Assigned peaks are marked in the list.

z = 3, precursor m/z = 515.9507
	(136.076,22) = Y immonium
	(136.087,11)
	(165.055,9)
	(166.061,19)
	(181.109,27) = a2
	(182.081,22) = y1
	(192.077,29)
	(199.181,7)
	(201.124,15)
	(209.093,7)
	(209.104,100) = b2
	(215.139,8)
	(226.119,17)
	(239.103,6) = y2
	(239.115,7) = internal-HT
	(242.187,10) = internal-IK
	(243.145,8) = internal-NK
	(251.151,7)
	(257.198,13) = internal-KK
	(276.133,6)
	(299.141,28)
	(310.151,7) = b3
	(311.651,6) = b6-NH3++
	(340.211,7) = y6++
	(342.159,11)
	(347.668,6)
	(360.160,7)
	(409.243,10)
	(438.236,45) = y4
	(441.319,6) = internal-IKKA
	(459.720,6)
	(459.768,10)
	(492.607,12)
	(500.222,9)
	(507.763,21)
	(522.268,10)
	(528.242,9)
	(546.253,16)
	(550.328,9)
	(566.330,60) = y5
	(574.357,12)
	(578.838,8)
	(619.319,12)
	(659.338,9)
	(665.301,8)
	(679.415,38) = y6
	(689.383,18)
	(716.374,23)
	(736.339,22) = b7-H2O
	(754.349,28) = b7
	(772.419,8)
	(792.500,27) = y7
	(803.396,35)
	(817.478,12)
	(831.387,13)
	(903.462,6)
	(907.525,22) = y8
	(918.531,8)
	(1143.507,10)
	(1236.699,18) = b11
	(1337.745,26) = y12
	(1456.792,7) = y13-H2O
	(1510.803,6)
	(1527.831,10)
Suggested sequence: AHTSNKDIIKKAGY (99%)
Mods: none
Error: -0.5 ppm
Matched intensity: 52%
Bonds covered: 10 of 13
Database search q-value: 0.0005
Protein: Protein disulfide-isomerase (pdi-3, G5ED07)
Residues: 179-192
Residues whose order the peaks leave open: A1-H2, S4-K6

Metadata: The sample is from Caenorhabditis elegans. Conditions of this sample: strain: syp-4::ha(ie29); gfp::cosa-1(meIs8); genotype: HA-tagged SYP-4, GFP-tagged COSA-1; material: meiotic nuclei from germline; time: young adult (48 hours after L1); medium: peptone-enriched nematode growth medium with E. coli OP50; treatment: bait: anti-HA antibody (SYP-4::HA); extract: anti-HA immunoprecipitation, in-gel digestion. Enzyme used for proteolysis: chymotrypsin.